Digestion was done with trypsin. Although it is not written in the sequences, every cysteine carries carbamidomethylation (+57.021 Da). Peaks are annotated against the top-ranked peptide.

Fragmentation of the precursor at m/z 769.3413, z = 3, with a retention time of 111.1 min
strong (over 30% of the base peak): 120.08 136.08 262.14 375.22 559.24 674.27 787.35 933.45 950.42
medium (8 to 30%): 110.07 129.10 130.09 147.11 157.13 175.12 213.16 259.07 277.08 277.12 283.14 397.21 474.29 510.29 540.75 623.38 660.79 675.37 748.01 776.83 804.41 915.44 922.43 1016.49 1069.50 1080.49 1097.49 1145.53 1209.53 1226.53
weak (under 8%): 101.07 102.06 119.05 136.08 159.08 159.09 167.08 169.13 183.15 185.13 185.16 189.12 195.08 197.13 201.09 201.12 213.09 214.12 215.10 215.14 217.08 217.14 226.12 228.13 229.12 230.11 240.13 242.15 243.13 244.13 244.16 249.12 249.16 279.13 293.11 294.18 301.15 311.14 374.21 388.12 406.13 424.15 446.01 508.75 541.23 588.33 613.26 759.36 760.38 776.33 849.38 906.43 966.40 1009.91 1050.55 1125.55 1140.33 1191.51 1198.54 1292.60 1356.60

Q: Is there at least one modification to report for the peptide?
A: Yes, it carries deamidation on N5 and oxidation on M11.

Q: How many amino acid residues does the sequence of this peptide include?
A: It contains 19 residues.

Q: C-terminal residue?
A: K, that is, lysine.

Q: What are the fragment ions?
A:
147.11  y(1)
262.14  y(2)
375.22  y(3)
474.29  y(4)
588.33  y(5)
675.37  y(6)
804.41  y(7)
933.45  y(8)
1080.49  y(9)
540.75  y(9) 2+
1209.53  y(10)
1356.60  y(11)
559.24  b(5)
674.27  b(6)
787.35  b(7)
950.42  b(8)
1097.49  b(9)
1226.53  b(10)
966.40  b(16) 2+
129.10  y(1)-H2O
130.09  y(1)-NH3
244.13  y(2)-H2O
915.44  y(8)-H2O
1016.49  y(9)-CH4SO
508.75  y(9)-CH4SO 2+
1145.53  y(10)-CH4SO
1191.51  y(10)-H2O
1292.60  y(11)-CH4SO
759.36  a(7)
922.43  a(8)
1069.50  a(9)
748.01  p-CH4SO 3+
185.16  internal-VL-CO
201.12  internal-DL-CO
213.16  internal-VL
214.12  internal-NV
217.08  internal-ES
229.12  internal-DL
249.12  internal-FE-CO
259.07  internal-EM[Oxidation]-H2O
277.08  internal-EM[Oxidation]
277.12  internal-FE
283.14  internal-YF-CO
301.15  internal-SNV
311.14  internal-YF
388.12  internal-EM[Oxidation]E-H2O
406.13  internal-EM[Oxidation]E
424.15  internal-FEM[Oxidation]
102.06  E immonium
120.08  F immonium
136.08  Y immonium

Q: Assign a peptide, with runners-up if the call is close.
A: TREGN[Deamidated]DLYFEM[Oxidation]EESNVLDK [strong, 95%]

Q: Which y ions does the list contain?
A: y1, y2, y3, y4, y5, y6, y7, y8, y9, y10 and y11.

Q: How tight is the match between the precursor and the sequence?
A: Calculated m/z: 769.3425; error: -1.5 ppm.

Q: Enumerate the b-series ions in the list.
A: b5, b6, b7, b8, b9, b10 and b16.